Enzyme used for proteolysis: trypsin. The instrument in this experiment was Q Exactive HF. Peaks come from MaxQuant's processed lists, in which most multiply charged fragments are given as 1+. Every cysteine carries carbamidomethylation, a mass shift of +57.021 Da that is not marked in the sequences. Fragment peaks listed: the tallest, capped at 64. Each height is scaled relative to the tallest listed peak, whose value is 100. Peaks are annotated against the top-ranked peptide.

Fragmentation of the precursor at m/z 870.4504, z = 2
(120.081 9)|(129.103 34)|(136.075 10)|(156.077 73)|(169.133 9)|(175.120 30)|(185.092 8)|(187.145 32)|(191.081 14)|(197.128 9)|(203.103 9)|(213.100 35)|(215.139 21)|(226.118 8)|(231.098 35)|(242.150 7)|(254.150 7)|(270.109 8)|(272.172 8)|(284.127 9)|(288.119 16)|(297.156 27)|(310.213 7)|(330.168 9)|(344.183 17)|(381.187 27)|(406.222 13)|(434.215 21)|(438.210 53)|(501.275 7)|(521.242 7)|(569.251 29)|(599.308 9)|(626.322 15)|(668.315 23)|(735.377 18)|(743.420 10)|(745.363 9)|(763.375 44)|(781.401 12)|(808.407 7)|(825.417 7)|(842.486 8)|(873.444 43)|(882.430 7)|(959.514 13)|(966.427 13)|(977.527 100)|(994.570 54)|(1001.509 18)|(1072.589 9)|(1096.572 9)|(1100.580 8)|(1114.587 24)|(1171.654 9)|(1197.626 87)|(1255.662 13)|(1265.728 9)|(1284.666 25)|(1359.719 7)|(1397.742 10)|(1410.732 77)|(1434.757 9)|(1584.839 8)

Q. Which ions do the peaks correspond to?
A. 156.077 is y1+ +H; 213.100 is y2+ +G; 381.187 is y4+ +PA; 438.210 is y5+ +G; 569.251 is y6+ +M; 668.315 is y7+ +V; 781.401 is y8+ +I; 977.527 is y10+ +PV; 1114.587 is y11+ +H; 1410.732 is y14+ +PAQ; 215.139 is b2+ +TL; 330.168 is b3+ +D; 626.322 is b6+ +PAQ; 763.375 is b7+ +H; 1072.589 is b10+ +PVI; 1171.654 is b11+ +V; 1359.719 is b13+ +MG; 1584.839 is b16+ +PAG; 197.128 is b2-H2O+; 745.363 is b7-H2O+; 1284.666 is b12-H2O+; 187.145 is a2+; 735.377 is a7+; 226.118 is int. GPA; 284.127 is int. DPA; 297.156 is int. PAQ; 310.213 is int. PVI; 434.215 is int. PAQH

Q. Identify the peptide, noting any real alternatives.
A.
1. TLDPAQHPVIVMGPAGH	high, 99%

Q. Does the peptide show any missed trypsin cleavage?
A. Missed cleavages: none.

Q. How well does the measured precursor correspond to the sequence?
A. The error is +2.2 ppm, given a calculated m/z of 870.4485.

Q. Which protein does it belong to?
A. L,D-transpeptidase catalytic domain (SRIMR7_23925, A0ABY3Z4G4), residues 254 to 270.

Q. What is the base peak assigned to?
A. Identity of m/z 977.527: y10+ - the last 10 residues (PVIVMGPAGH), charge 1+.